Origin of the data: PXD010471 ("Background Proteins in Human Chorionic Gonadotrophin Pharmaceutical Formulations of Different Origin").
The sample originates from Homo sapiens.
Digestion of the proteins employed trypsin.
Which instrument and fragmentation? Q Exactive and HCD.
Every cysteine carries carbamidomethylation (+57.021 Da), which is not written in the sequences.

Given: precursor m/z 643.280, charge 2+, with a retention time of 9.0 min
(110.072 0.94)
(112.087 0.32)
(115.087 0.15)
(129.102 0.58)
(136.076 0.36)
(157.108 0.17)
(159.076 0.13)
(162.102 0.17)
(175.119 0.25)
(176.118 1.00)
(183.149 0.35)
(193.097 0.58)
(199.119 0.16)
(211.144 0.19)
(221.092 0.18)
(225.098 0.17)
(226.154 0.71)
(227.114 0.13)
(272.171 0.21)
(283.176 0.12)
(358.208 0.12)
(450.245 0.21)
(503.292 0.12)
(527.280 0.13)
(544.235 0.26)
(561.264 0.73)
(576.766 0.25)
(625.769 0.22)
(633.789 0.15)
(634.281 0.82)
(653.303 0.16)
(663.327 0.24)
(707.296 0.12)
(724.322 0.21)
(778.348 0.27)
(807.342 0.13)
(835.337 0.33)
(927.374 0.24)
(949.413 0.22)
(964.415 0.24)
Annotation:
* 112.087 = Imm-R-NH3
* 136.076 = Imm-Y
* 157.108 = y1-H2O+
* 175.119 = y1+
* 193.097 = a2+
* 221.092 = b2+
* 503.292 = y4+
* 663.327 = y5+
* 778.348 = y6+
* 964.415 = y8+
Proposed peptide: GYTGEDCSQLR [95%]
PTMs: only the fixed ones
Backbone bonds with an ion: 6 of 10
Observed mass: 1284.545 Da
Peptide ends: one end was not made by the enzyme
Order not shown by the fragments: G1-Y2, G4-E5, S8-L10